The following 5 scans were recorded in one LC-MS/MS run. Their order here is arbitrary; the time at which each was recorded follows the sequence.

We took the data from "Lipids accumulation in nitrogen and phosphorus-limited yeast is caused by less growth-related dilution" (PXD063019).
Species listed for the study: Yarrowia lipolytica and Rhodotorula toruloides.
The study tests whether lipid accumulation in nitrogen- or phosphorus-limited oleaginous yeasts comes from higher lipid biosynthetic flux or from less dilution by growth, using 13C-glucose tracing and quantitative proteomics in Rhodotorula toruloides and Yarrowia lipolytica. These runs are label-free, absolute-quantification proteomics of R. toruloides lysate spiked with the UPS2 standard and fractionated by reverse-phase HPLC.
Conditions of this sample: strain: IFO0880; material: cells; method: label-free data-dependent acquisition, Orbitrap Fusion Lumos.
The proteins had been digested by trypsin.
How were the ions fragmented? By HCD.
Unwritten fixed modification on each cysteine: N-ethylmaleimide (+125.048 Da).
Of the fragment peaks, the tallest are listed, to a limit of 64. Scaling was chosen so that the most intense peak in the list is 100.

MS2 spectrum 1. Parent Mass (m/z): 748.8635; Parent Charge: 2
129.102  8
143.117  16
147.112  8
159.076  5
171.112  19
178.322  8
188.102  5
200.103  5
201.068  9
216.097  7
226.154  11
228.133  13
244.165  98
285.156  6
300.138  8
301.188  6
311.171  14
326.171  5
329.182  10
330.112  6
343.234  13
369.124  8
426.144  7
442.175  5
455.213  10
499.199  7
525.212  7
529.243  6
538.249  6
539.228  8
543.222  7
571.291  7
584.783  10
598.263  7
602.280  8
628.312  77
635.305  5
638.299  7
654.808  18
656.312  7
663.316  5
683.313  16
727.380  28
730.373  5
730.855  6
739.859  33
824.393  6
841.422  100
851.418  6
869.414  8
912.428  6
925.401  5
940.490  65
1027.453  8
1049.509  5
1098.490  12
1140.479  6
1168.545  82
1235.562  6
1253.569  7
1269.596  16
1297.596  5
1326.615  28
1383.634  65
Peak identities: 147.112 -> y_1+, 244.165 -> y_2+, 343.234 -> y_3+, 571.291 -> y_4+, 628.312 -> y_5+, 727.380 -> y_6+, 841.422 -> y_7+, 940.490 -> y_8+, 1168.545 -> y_9+, 584.783 -> y_9++, 1269.596 -> y_10+, 635.305 -> y_10++, 1326.615 -> y_11+, 1383.634 -> y_12+, 171.112 -> b_2+, 228.133 -> b_3+, 329.182 -> b_4+, 656.312 -> b_6+, 869.414 -> b_8+, 1253.569 -> b_11+, 129.102 -> y_1-H2O+, 226.154 -> y_2-H2O+, 824.393 -> y_7-NH3+, 654.808 -> y_11-H2O++, 683.313 -> y_12-H2O++, 311.171 -> b_4-H2O+, 539.228 -> b_5-H2O+, 638.299 -> b_6-H2O+, 1235.562 -> b_11-H2O+, 143.117 -> a_2+, 301.188 -> a_4+, 739.859 -> precursor-H2O++, 159.076 -> int(GT), 216.097 -> int(GGT), 330.112 -> int(TC), 442.175 -> int(CVN), 499.199 -> int(NVGC), 543.222 -> int(TCVN)
ID: LGGTCVNVGCVPK
Est. probability: 99%
Elution time: 64.3 minutes

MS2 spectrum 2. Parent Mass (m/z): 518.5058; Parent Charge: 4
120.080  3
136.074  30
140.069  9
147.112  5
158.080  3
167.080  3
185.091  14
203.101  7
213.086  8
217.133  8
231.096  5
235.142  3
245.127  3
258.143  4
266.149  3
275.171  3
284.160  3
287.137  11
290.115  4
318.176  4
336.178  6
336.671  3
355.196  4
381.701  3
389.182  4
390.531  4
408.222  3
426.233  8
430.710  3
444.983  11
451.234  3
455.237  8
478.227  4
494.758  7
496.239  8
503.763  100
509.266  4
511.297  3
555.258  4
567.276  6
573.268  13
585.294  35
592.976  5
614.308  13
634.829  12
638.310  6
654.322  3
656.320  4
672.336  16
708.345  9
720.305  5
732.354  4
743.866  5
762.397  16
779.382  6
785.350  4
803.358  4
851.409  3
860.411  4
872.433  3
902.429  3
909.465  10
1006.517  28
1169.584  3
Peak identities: 147.112 -> y_1+, 275.171 -> y_2+, 511.297 -> y_4+, 762.397 -> y_7+, 381.701 -> y_7++, 909.465 -> y_8+, 455.237 -> y_8++, 1006.517 -> y_9+, 503.763 -> y_9++, 336.178 -> y_9+++, 1169.584 -> y_10+, 390.531 -> y_10+++, 634.829 -> y_11++, 708.345 -> y_12++, 743.866 -> y_13++, 779.382 -> y_14++, 872.433 -> y_16++, 614.308 -> y_17+++, 231.096 -> b_2+, 656.320 -> b_7+, 803.358 -> b_8+, 902.429 -> b_9+, 258.143 -> y_2-NH3+, 213.086 -> b_2-H2O+, 567.276 -> b_6-H2O+, 638.310 -> b_7-H2O+, 785.350 -> b_8-H2O+, 203.101 -> a_2+, 167.080 -> int(PS-H2O), 185.091 -> int(PS), 217.133 -> int(PF-CO), 245.127 -> int(PF), 266.149 -> int(PSV-H2O), 284.160 -> int(PSV), 290.115 -> int(AAM(+15.99)), 355.196 -> int(PSVA), 389.182 -> int(VAAM(+15.99)), 426.233 -> int(PSVAA), 573.268 -> int(PSVAAM(+15.99)), 120.080 -> Imm-F, 136.074 -> Imm-Y
ID: ETPSVAAM(+15.99)VYPFGGHHVQK
Est. probability: 99%
Elution time: 47.5 minutes

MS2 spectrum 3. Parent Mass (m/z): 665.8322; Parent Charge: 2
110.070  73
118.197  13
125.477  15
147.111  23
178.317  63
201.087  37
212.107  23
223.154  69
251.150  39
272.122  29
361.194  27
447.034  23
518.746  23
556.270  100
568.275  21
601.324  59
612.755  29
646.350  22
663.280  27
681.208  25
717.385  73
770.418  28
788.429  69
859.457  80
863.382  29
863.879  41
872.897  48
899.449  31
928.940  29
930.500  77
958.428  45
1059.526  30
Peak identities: 147.111 -> y_1+, 646.350 -> y_7+, 717.385 -> y_8+, 788.429 -> y_9+, 859.457 -> y_10+, 930.500 -> y_11+, 1059.526 -> y_12+, 201.087 -> b_2+, 272.122 -> b_3+, 770.418 -> y_9-H2O+
ID: EAAEAAAAAAAAQSK
Est. probability: 98%
Elution time: 31.4 minutes

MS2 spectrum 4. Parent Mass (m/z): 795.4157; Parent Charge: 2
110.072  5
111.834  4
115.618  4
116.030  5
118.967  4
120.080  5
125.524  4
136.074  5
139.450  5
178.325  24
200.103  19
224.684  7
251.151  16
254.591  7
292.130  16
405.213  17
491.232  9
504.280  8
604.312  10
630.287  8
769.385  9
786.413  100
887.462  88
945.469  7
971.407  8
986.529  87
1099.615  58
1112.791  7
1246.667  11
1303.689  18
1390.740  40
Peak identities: 786.413 -> y_7+, 887.462 -> y_8+, 986.529 -> y_9+, 1099.615 -> y_10+, 1246.667 -> y_11+, 1303.689 -> y_12+, 1390.740 -> y_13+, 200.103 -> b_2+, 491.232 -> b_5+, 604.312 -> b_6+, 769.385 -> y_7-NH3+, 292.130 -> int(SGF), 405.213 -> int(SGFI), 120.080 -> Imm-F
ID: AQSGFIVTPGSEQIR
Est. probability: 99%
Elution time: 55.5 minutes

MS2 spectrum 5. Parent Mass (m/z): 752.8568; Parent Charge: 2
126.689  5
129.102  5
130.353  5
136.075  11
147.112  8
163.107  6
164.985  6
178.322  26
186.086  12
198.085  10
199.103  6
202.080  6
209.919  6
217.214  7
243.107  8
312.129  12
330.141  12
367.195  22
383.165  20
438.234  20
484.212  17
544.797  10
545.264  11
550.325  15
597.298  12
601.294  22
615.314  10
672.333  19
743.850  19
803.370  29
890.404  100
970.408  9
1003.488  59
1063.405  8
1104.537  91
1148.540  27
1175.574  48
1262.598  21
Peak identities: 147.112 -> y_1+, 367.195 -> y_3+, 438.234 -> y_4+, 601.294 -> y_5+, 672.333 -> y_6+, 803.370 -> y_7+, 890.404 -> y_8+, 1003.488 -> y_9+, 1104.537 -> y_10+, 1175.574 -> y_11+, 1262.598 -> y_12+, 186.086 -> b_3+, 243.107 -> b_4+, 330.141 -> b_5+, 615.314 -> b_8+, 129.102 -> y_1-H2O+, 312.129 -> b_5-H2O+, 383.165 -> b_6-H2O+, 484.212 -> b_7-H2O+, 597.298 -> b_8-H2O+, 743.850 -> precursor-H2O++, 202.080 -> int(GGS), 136.075 -> Imm-Y
ID: AGGGSATLSMAYAGYK
Est. probability: 99%
Elution time: 49.8 minutes